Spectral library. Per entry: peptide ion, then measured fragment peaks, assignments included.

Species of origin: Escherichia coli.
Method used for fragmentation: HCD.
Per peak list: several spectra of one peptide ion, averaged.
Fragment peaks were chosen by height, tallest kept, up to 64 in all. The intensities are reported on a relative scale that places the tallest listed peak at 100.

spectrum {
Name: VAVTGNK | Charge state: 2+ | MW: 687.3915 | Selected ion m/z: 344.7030
112.087;2.1 113.071;2.4 120.081;7.0 127.050;1.9 128.107;3.6 129.102;62.4(y1-H2O) 130.086;12.1(y1-NH3) 131.081;2.7(TG-CO internal) 141.065;2.8(TG-H2O internal) 143.117;100.0(a2)
147.112;23.4(y1) 157.133;11.1 158.092;7.0 159.076;7.7(TG internal) 171.112;67.1(b2) 172.071;2.2(GN internal) 173.128;9.8(VT-CO internal) 175.118;14.7 183.112;2.6(VT-H2O internal) 185.164;9.2
186.123;2.5 201.123;12.7(VT internal) 209.091;5.9 215.113;3.5 223.107;3.0 225.159;3.1 226.118;20.0 232.139;2.7 234.144;4.4 240.133;6.5(VTG-H2O internal)
243.144;3.4(y2-H2O) 244.128;12.7(y2-NH3) 245.126;2.0 258.144;2.1(VTG internal) 261.155;23.5(y2) 265.129;1.9 272.160;3.2(AVT internal) 273.118;9.6(TGN internal) 274.101;5.7 283.139;14.2
291.129;2.0 301.150;6.8(y3-NH3) 311.170;2.3 318.176;40.3(y3) 327.165;2.4 333.187;8.0 372.187;4.7(VTGN internal) 373.169;2.3 375.198;1.8 384.186;5.9
401.214;5.6(y4-H2O) 402.197;8.2(y4-NH3) 419.224;78.2(y4) 429.208;2.3 432.255;11.6 477.229;5.9 483.255;2.9 500.282;6.6(y5-H2O) 501.271;3.6 504.242;4.1
518.292;61.0(y5) 571.318;4.0(y6-H2O) 572.307;3.1(y6-NH3) 589.328;58.6(y6)
}
How sure: 99%

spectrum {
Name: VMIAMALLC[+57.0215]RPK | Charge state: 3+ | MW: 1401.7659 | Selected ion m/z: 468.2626
101.071;3.6 102.055;4.0 104.053;28.8(imm M) 110.072;5.8 110.097;9.1 120.081;16.5 127.087;11.9 129.102;16.4(y1-H2O) 130.086;4.6(y1-NH3) 136.076;19.0
143.118;5.1 147.113;8.2(y1) 155.118;100.0 157.134;22.8 158.100;3.4 171.113;3.8 172.116;7.8 173.129;8.3 175.090;19.0 175.119;10.1
183.113;3.0 185.165;5.9 187.108;5.6 197.129;3.0 199.181;6.8(LL-CO internal) 201.124;3.5 203.121;86.7(a2) 217.137;36.5(MI-CO internal) 227.176;3.3(LL internal) 231.116;26.1(b2)
244.166;9.1(y2) 245.132;14.4(MI internal) 256.166;3.6 271.147;7.8 298.212;3.1(ALL internal) 300.113;3.1 317.138;3.4(C[+57.0215]R internal) 317.172;3.6 337.194;4.1(y5++) 359.211;5.3
369.250;4.4 393.737;7.9(y6++) 400.267;7.3(y3) 429.255;13.2(y7++) 430.222;3.9(LC[+57.0215]R internal) 432.202;3.5 494.775;17.6(y8++) 530.294;23.0(y9++) 545.287;3.9 560.297;40.1(y4)
586.836;16.5(y10++) 614.344;3.2 652.357;6.5(y11++) 656.356;3.4(y5-NH3) 658.370;2.9 673.382;52.5(y5) 729.407;3.9 769.440;2.9(y6-NH3) 786.466;41.0(y6) 816.421;3.1
840.475;3.4(y7-NH3) 857.503;50.1(y7) 988.543;28.1(y8) 1059.580;30.4(y9)
}
How sure: 99%

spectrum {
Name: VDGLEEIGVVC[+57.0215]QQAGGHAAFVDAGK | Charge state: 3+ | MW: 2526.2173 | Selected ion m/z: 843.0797
129.102;23.8(y1-H2O) 130.086;7.5(y1-NH3) 133.043;7.5(imm C(cam)) 143.117;25.3 147.112;13.5(y1) 169.097;8.5 186.123;7.8(y2-H2O) 187.107;13.9(a2) 204.134;33.2(y2) 215.102;33.4(b2)
215.137;6.9 241.081;7.0(EE-H2O internal) 256.165;9.4(GVV internal) 258.144;9.0(y3-NH3) 259.092;28.2(EE internal) 260.107;9.6(VC[+57.0215] internal) 270.180;10.0(IGV internal) 272.123;100.0(b3) 275.170;64.6(y3) 289.096;18.3(C[+57.0215]Q internal)
339.202;29.7 353.217;7.6 354.166;8.4 357.212;36.0(a4) 381.212;7.6 385.207;14.1(b4) 390.197;48.1(y4) 397.170;8.3 399.222;6.9(EIGV internal) 411.185;7.9
415.181;27.1(DGLE internal) 416.190;7.6(GVVC[+57.0215] internal) 417.152;11.2(C[+57.0215]QQ internal) 469.231;7.1 489.265;22.2(y5) 496.237;8.6(b5-H2O) 510.255;7.4 514.244;9.4(b5) 516.221;7.0(VC[+57.0215]QQ internal) 526.211;9.0
528.267;7.1 544.222;23.8 615.298;9.2(a6) 625.282;7.9(b6-H2O) 636.334;22.0(y6) 643.292;16.1(b6) 670.323;8.9(y14-NH3++) 707.371;17.7(y7) 750.338;8.6(y15-NH3++) 758.849;33.5(y15++)
778.407;17.5(y8) 808.383;35.8(y16++) 857.917;9.6(y17++) 886.429;50.9(y18++) 915.465;10.5(y9) 942.969;18.5(y19++) 972.485;9.0(y10) 1007.491;7.4(y20++) 1029.508;29.6(y11) 1072.014;7.8(y21++)
1100.544;24.9(y12) 1211.578;9.7(y13-NH3) 1228.603;9.6(y13) 1516.692;11.0(y15)
}
How sure: 99%